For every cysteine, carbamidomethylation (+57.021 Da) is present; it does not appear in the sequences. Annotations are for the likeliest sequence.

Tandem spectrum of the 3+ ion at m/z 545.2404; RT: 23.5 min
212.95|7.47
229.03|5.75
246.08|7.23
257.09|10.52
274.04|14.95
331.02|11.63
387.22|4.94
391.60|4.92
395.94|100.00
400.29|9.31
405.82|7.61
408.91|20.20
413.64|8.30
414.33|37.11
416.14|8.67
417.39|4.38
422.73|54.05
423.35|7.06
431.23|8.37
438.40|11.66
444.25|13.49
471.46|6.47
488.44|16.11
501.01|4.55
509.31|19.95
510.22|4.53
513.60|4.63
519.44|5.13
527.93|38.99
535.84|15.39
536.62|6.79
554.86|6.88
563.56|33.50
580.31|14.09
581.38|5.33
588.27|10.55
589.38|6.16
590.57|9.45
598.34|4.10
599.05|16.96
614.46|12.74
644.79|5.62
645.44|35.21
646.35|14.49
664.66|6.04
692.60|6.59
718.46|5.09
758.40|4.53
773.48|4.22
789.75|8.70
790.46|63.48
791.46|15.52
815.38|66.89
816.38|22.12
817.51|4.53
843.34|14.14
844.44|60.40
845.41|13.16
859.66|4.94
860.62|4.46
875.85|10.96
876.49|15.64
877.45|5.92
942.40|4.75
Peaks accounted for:
* 395.94 = y7²⁺
* 422.73 = b7²⁺
* 431.23 = y8²⁺
* 438.40 = y3
* 471.46 = b8²⁺
* 509.31 = y4
* 510.22 = y4+i
* 527.93 = b9²⁺
* 563.56 = b10²⁺
* 580.31 = y5
* 581.38 = y5+i
* 599.05 = b11²⁺
* 790.46 = y7
* 791.46 = y7+i
* 844.44 = b7
* 845.41 = b7+i
Candidates, best first:
1) DNHENYAPLAAMCK (almost certain, 99%)
Modifications: only the fixed ones
Formula: C68H104N20O23S2
Error: -1.9 ppm
Intensity explained: 47%
Bonds covered: 6 of 13
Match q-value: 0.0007
From protein: Acyl-CoA dehydrogenase (acdA_1, A0A136WBL6)
Species: Anaerotignum neopropionicum
Precursor neutral mass: 1632.699 Da

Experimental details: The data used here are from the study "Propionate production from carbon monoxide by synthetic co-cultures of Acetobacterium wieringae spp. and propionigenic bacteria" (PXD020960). The study's record names Acetobacterium wieringae and Anaerotignum neopropionicum DSM 3847. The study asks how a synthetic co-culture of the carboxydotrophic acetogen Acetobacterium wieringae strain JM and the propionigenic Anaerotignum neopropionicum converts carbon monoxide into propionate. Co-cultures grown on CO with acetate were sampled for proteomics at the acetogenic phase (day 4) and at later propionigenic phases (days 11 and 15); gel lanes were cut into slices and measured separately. Sample details: strain: Acetobacterium wieringae strain JM + Anaerotignum neopropionicum DSM 3847; material: cell pellet; treatment: carbon monoxide with 20 mM acetate; medium: basal medium with 1 mM formate, 0.1 g/L yeast extract, 20 mM acetate, CO/N2/CO2 (50:30:20) headspace; time: day 4; extract: SDS lysate, in-gel trypsin digest; fraction: gel slice 2. The proteins underwent trypsin digestion. Setup: LTQ Orbitrap, CID. The fragment scans are low resolution (about ±0.5 m/z).